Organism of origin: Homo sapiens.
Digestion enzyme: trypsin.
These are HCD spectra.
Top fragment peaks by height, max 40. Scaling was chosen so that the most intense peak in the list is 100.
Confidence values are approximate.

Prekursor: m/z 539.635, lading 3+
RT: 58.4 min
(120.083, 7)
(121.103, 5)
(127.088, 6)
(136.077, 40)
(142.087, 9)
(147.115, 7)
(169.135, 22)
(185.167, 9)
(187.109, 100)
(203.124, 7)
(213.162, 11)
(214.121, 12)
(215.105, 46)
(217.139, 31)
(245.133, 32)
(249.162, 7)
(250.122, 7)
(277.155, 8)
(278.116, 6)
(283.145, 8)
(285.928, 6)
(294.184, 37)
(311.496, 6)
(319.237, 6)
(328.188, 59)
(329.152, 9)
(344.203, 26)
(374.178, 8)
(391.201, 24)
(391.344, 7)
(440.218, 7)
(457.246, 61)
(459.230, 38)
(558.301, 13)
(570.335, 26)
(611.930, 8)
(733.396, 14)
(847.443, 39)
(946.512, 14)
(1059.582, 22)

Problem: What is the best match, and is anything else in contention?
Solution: DVLMVLVNYIYFK
Confidence in the match: near certain

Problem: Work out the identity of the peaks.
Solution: 147.115 [y1], 294.184 [y2], 457.246 [y3], 570.335 [y4], 733.396 [y5], 847.443 [y6], 946.512 [y7], 215.105 [b2], 328.188 [b3], 459.230 [b4], 558.301 [b5], 277.155 [y2-17], 440.218 [y3-17], 187.109 [a2], 185.167 [internal VL-28], 213.162 [internal VL], 214.121 [internal VN], 217.139 [internal LM-28], 245.133 [internal LM], 250.122 [internal NY-28], 278.116 [internal NY], 344.203 [internal VLM], 391.201 [internal NYI], 120.083 [imm. F], 136.077 [imm. Y]

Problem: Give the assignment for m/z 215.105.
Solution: Ion b2 is the peak at m/z 215.105: the first 2 residues (DV), charge 1+.

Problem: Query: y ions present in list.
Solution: y1, y2, y3, y4, y5, y6 and y7.

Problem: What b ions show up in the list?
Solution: b2, b3, b4 and b5.